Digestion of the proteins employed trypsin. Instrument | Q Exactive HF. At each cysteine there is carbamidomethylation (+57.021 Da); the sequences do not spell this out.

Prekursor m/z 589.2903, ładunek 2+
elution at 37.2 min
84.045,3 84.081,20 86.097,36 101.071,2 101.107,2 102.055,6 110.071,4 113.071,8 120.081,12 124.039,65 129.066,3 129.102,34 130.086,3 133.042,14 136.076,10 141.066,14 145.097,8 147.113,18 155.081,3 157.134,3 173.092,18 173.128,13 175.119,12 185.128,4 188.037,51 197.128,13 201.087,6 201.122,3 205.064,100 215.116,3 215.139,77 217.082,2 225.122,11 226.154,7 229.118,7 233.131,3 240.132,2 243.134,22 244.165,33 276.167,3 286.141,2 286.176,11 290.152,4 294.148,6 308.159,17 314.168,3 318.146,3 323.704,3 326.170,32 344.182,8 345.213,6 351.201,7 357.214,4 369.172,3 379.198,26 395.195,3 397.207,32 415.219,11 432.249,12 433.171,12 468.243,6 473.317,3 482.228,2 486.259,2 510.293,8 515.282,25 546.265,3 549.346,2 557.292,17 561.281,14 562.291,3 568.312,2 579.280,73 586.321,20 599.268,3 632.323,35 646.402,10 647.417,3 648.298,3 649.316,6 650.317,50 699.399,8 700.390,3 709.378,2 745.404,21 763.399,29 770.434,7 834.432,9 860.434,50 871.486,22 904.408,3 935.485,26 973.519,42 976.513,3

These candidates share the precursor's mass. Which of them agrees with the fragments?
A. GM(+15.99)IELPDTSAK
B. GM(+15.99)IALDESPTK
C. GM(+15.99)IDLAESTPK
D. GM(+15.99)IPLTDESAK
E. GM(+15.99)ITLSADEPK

Candidate C.

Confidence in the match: very strong, 99%
Ion assignments:
205.06 → b2
860.43 → y8
973.52 → y9
86.10 → immonium L/I
632.32 → y6
129.10 → y1-H2O
244.17 → y2
745.40 → y7
84.08 → immonium K-NH3
147.11 → y1
557.29 → precursor-CH4SO^2+
561.28 → y5
141.07 → b2-CH4SO
433.17 → b4
432.25 → y4
415.22 → y4-NH3
226.15 → y2-H2O
102.06 → immonium E
345.21 → y3
290.15 → a3
318.15 → b3
130.09 → y1-NH3
314.17 → int. LAE
84.05 → immonium E-H2O
546.27 → b5
286.14 → int. STP
101.11 → immonium K
Probably mixed in: EITALAPSTM(+15.99)K [z=2] - b2 243.13, y2 294.15, b3 344.18, y3 395.20, y4 482.23, y5 579.28, y6 650.32, y7 763.40, y8 834.43, y9 935.49